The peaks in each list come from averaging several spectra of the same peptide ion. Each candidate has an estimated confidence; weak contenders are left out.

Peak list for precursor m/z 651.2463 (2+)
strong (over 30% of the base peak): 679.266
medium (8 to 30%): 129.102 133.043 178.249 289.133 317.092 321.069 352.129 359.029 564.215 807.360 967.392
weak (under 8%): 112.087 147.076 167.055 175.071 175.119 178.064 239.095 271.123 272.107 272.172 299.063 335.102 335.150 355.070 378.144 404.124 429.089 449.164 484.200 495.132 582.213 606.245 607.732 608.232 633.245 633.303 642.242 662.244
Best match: SSC[Carbamidomethyl]C[Carbamidomethyl]KPSC[Carbamidomethyl]C[Carbamidomethyl]R, probability 99%
PTMs: carbamidomethylation on C3, carbamidomethylation on C4, carbamidomethylation on C8 and carbamidomethylation on C9
Formula: C46H80N18O18S4
Monoisotopic mass: 1300.4781 Da
Explained intensity: 73%
Bond coverage: 8 of 9
Species: Homo sapiens
Order not fixed by the main ion series: S7-C8
Matched peaks: y1 +R at 175.119, y2 +C[Carbamidomethyl] at 335.150, y4 +SC[Carbamidomethyl] at 582.213, y5 +P at 679.266, y6 +K at 807.360, y7 +C[Carbamidomethyl] at 967.392, y7(2+) at 484.200, y8(2+) +C[Carbamidomethyl] at 564.215, y9(2+) +S at 607.732, b2 +SS at 175.071, b3 +C[Carbamidomethyl] at 335.102, b4 +C[Carbamidomethyl] at 495.132, y5-NH3 at 662.244, b3-H2O at 317.092, b6-NH3(2+) at 352.129, a2 at 147.076, precursor-H2O(2+) at 642.242, int(C[Carbamidomethyl]K) at 289.133, int(C[Carbamidomethyl]C[Carbamidomethyl]) at 321.069, int(C[Carbamidomethyl]C[Carbamidomethyl]K) at 449.164, imm(R-NH3) at 112.087, imm(C(cam)) at 133.043, y9(2+) isotope at 608.232

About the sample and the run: The sample was sourced from Homo sapiens. The experiment used HCD for fragmentation.